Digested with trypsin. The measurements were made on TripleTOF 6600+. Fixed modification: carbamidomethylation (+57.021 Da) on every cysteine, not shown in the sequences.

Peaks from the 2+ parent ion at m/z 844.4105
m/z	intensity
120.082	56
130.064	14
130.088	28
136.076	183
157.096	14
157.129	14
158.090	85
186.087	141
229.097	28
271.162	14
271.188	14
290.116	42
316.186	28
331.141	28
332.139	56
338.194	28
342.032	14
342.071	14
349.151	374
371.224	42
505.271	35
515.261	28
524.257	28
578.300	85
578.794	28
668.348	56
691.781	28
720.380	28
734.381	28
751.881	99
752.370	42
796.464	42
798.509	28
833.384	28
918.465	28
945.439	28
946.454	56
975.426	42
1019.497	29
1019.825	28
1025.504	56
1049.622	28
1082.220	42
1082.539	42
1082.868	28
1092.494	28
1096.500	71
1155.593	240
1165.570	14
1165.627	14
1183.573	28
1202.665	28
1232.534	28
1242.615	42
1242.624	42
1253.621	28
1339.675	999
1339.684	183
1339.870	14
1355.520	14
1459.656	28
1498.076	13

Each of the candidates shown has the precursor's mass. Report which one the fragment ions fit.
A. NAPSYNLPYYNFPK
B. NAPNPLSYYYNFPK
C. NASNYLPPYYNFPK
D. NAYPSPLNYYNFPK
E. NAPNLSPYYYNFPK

Answer: D, NAYPSPLNYYNFPK. Count of matched b and y ions: 6 for A, 4 for B, 5 for C, 10 for D and 4 for E.

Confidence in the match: confident
Marked peaks: 120.082 [immonium F]; 130.088 [y1-NH3+]; 136.076 [immonium Y]; 158.090 [a2+]; 186.087 [b2+]; 331.141 [b3-H2O+]; 349.151 [b3+]; 505.271 [y4+]; 578.300 [y9++]; 668.348 [y5+]; 751.881 [y12++]; 945.439 [y7+]; 1155.593 [y9+]; 1242.615 [y10+]; 1339.675 [y11+]